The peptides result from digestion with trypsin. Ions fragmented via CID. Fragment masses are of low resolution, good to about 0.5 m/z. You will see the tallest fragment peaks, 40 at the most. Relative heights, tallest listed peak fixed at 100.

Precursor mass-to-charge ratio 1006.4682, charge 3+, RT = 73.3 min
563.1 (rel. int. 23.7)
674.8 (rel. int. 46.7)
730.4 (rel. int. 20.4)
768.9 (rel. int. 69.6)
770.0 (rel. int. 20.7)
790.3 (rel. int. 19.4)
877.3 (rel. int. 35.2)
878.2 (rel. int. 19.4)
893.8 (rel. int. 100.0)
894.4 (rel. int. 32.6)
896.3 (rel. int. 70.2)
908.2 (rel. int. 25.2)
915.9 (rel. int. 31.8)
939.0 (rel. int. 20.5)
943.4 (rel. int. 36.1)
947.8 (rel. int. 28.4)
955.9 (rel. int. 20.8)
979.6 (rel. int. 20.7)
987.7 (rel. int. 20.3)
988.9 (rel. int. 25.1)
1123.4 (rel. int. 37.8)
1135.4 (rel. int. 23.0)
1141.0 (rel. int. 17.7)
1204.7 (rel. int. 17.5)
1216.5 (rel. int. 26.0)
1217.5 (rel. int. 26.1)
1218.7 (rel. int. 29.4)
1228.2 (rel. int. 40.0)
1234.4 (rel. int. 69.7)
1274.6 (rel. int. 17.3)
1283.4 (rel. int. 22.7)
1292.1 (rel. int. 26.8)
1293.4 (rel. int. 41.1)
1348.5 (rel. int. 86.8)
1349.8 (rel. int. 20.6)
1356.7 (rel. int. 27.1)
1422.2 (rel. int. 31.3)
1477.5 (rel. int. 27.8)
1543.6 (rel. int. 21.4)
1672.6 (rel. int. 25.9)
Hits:
* LKEAQNTCAMLTTFNEVDMSNIQEMR, 0.90
PTMs: none
Precursor mass error: +2.2 ppm
Cleavages seen: 8 of 25
Neutral mass: 3016.383 Da
Order taken from the database: L1-L11, T12-V17, D18-M19, N21-I22
Annotated peaks: 563.1: y4+, 790.3: y6+, 877.3: y7+, 878.2: y7+ isotope, 908.2: y15++, 939.0: b17-H2O++, 947.8: b17++, 955.9: y16-NH3++ or y16-H2O++, 1123.4: y9+, 1228.2: b22++, 1283.4: b23-H2O++ or b23-NH3++, 1292.1: b23++, 1356.7: b24++, 1422.2: b25++